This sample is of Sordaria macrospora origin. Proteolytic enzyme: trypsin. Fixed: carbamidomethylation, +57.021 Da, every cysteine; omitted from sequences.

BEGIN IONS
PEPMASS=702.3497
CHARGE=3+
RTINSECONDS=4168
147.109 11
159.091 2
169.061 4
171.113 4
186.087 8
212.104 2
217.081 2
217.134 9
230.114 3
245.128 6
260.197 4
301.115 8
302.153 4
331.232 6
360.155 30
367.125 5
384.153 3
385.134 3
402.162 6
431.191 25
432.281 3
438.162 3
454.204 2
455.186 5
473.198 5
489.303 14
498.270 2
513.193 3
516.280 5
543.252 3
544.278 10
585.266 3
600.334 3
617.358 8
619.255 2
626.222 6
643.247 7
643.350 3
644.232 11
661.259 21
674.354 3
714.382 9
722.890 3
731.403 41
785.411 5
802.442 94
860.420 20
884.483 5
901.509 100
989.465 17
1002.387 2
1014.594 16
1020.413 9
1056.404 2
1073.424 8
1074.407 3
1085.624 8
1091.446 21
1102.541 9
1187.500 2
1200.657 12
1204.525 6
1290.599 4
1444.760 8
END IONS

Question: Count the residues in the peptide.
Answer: Its length is 21 residues.

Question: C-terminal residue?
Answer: That is lysine (K).

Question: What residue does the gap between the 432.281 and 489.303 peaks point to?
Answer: Observed difference: 57.022. Matching residue: glycine (G). Residue mass: 57.021.

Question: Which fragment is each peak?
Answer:
260.197 y2 +IK
331.232 y3 +A
432.281 y4 +T
489.303 y5 +G
617.358 y6 +Q
731.403 y7 +N
802.442 y8 +A
901.509 y9 +V
1014.594 y10 +I
1085.624 y11 +A
1200.657 y12 +D
722.890 y14²⁺ +PF
186.087 b2 +AN
301.115 b3 +D
402.162 b4 +T
473.198 b5 +A
661.259 b7 +GM
1020.413 b10 +PFD
1091.446 b11 +A
1204.525 b12 +I
600.334 y6-NH3
714.382 y7-NH3
785.411 y8-NH3
884.483 y9-NH3
169.061 b2-NH3
384.153 b4-H2O
385.134 b4-NH3
455.186 b5-H2O
513.193 b6-NH3
643.247 b7-H2O
644.232 b7-NH3
1002.387 b10-H2O
1073.424 b11-H2O
1187.500 b12-NH3
212.104 internal TAG-H2O
217.081 internal DT
217.134 internal PF-CO
230.114 internal TAG
245.128 internal PF
360.155 internal PFD
431.191 internal PFDA

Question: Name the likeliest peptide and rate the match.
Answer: ANDTAGMPFDAIVANQGTAIK, confident
Probable second peptide in the scan: LGMLEGEWEALR (2+, m/z 702.35): b2 171.113, b3 302.153, b5 544.278, y7 860.420, y8 989.465